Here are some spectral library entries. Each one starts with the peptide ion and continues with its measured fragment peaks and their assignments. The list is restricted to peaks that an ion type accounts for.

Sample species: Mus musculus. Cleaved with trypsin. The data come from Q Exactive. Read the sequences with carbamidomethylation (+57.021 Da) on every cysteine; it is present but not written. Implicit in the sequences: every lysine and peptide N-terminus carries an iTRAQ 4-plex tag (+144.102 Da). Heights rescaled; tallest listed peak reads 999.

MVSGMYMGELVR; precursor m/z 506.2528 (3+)
{104.0530, 199} "imm M"
{136.0760, 750} "imm Y"
{145.1090, 77} "cleaved tag"
{158.0920, 45} "y1-NH3"
{175.1190, 258} "y1"
{187.0720, 65} "int(GE)"
{248.1550, 46} "a1"
{257.1610, 85} "y2-NH3"
{274.1870, 68} "y2"
{276.1500, 152} "b1"
{300.1550, 121} "int(GEL)"
{318.1120, 78} "int(MGE)"
{370.2450, 41} "y3-NH3"
{375.2180, 97} "b2"
{387.2710, 215} "y3"
{431.1960, 32} "int(MGEL)"
{444.2380, 58} "b3-H2O"
{462.2510, 82} "b3"
{501.2620, 266} "b4-H2O"
{516.3140, 101} "y4"
{519.2720, 788} "b4"
{556.3100, 34} "y5-NH3"
{573.3360, 999} "y5"
{622.3180, 232} "a5"
{650.3130, 446} "b5"
{704.3760, 420} "y6"
{785.3820, 58} "a6"
{813.3760, 83} "b6"
{867.4400, 105} "y7"
Confidence: 99%